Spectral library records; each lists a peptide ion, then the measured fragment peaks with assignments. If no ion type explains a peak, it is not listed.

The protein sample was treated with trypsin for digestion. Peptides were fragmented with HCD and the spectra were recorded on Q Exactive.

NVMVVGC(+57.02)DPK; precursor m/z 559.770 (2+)
* 186.124 | 100 "a(2)"
* 244.166 | 66 "y(2)"
* 129.103 | 49 "y(1)-H2O"
* 214.119 | 40 "b(2)"
* 905.421 | 22 "y(8)"
* 147.113 | 21 "y(1)"
* 576.248 | 19 "y(5)"
* 675.316 | 19 "y(6)"
* 130.086 | 19 "y(1)-NH3"
* 345.161 | 14 "b(3)"
* 774.383 | 14 "y(7)"
* 226.154 | 12 "y(2)-H2O"
* 432.158 | 11 "internal-VGC(+57.02)D"
* 359.197 | 5 "y(3)"
Match probability: 0.99

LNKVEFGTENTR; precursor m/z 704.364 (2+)
* 953.431 | 100 "y(8)"
* 1052.499 | 63 "y(9)"
* 824.389 | 47 "y(7)"
* 677.321 | 31 "y(6)"
* 455.297 | 29 "b(4)"
* 1180.589 | 23 "y(10)"
* 228.135 | 19 "b(2)"
* 339.203 | 13 "b(3)-NH3"
* 356.229 | 12 "b(3)"
* 437.287 | 10 "b(4)-H2O"
* 390.210 | 10 "y(3)"
* 935.419 | 9 "y(8)-H2O"
* 590.799 | 9 "y(10)++"
* 438.272 | 8 "b(4)-NH3"
* 211.107 | 7 "b(2)-NH3"
* 584.342 | 7 "b(5)"
* 338.219 | 6 "b(3)-H2O"
* 175.119 | 6 "y(1)"
* 200.140 | 6 "a(2)"
* 342.214 | 6 "internal-NKV"
* 620.299 | 5 "y(5)"
Match probability: 0.99

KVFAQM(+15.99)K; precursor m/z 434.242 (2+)
* 129.103 | 100 "y(1)-H2O"
* 576.316 | 34 "y(5)-CH4SO"
* 640.313 | 19 "y(5)"
* 675.384 | 15 "y(6)-CH4SO"
* 130.087 | 12 "y(1)-NH3"
* 120.081 | 12 "F immonium"
* 294.149 | 12 "y(2)"
* 147.113 | 12 "y(1)"
* 429.247 | 10 "b(4)-NH3"
* 739.379 | 9 "y(6)"
* 230.150 | 9 "y(2)-CH4SO"
* 347.173 | 7 "internal-FAQ"
* 493.245 | 6 "y(4)"
* 211.145 | 5 "b(2)-NH3"
* 405.182 | 5 "y(3)-NH3"
* 404.197 | 5 "y(3)-H2O"
* 210.160 | 5 "b(2)-H2O"
* 358.211 | 4 "b(3)-NH3"
* 228.171 | 4 "b(2)"
* 402.244 | 3 "parent-CH4SO++"
* 200.177 | 3 "a(2)"
* 425.733 | 2 "parent-NH3++"
* 475.234 | 2 "y(4)-H2O"
Match probability: 0.99

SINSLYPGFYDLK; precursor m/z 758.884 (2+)
* 173.129 | 100 "a(2)"
* 839.430 | 87 "y(7)"
* 129.103 | 51 "y(1)-H2O"
* 201.123 | 45 "b(2)"
* 1002.492 | 32 "y(8)"
* 315.166 | 31 "b(3)"
* 580.244 | 30 "internal-PGFYD"
* 384.188 | 30 "b(4)-H2O"
* 120.081 | 29 "F immonium"
* 136.075 | 28 "Y immonium"
* 260.197 | 22 "y(2)"
* 297.155 | 18 "b(3)-H2O"
* 538.289 | 17 "y(4)"
* 147.113 | 17 "y(1)"
* 202.082 | 16 "internal-NS"
* 184.071 | 14 "internal-NS-H2O"
* 402.199 | 14 "b(4)"
* 130.086 | 11 "y(1)-NH3"
* 174.087 | 11 "internal-NS-CO"
* 375.225 | 11 "y(3)"
* 302.151 | 11 "internal-PGF"
* 984.484 | 10 "y(8)-H2O"
* 229.118 | 10 "internal-DL"
* 155.082 | 10 "internal-PG"
* 1202.609 | 9 "y(10)"
* 228.135 | 8 "internal-IN"
Match probability: 0.90